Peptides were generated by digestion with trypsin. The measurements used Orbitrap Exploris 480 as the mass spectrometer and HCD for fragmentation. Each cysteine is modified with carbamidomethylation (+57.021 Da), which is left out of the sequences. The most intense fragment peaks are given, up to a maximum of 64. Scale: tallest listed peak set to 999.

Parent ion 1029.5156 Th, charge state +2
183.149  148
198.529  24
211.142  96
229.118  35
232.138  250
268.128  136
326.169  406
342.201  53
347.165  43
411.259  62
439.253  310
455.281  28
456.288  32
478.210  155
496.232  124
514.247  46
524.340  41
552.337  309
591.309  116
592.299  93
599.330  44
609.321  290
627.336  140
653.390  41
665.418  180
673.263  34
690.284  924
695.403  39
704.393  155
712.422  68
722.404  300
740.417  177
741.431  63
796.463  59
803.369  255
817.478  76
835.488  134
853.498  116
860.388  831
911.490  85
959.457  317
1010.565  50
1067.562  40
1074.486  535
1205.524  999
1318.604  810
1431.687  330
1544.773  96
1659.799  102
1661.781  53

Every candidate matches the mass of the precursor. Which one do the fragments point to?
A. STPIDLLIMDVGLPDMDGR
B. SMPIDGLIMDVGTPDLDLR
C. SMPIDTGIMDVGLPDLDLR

Choice A (STPIDLLIMDVGLPDMDGR). In terms of matched b and y ions, the counts are 17 for A, 0 for B and 0 for C.

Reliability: secure
Assigned peaks:
232.138: y2
347.165: y3
478.210: y4
690.284: y6
803.369: y7
860.388: y8
959.457: y9
1074.486: y10
1205.524: y11
1318.604: y12
1431.687: y13
1544.773: y14
1659.799: y15
514.247: b5
627.336: b6
740.417: b7
853.498: b8
673.263: y6-NH3
268.128: b3-H2O
609.321: b6-H2O
722.404: b7-H2O
835.488: b8-H2O
712.422: a7
183.149: int. PI-CO
211.142: int. PI
229.118: int. ID
326.169: int. PID
342.201: int. IDL
439.253: int. PIDL
455.281: int. IDLL
552.337: int. PIDLL
665.418: int. PIDLLI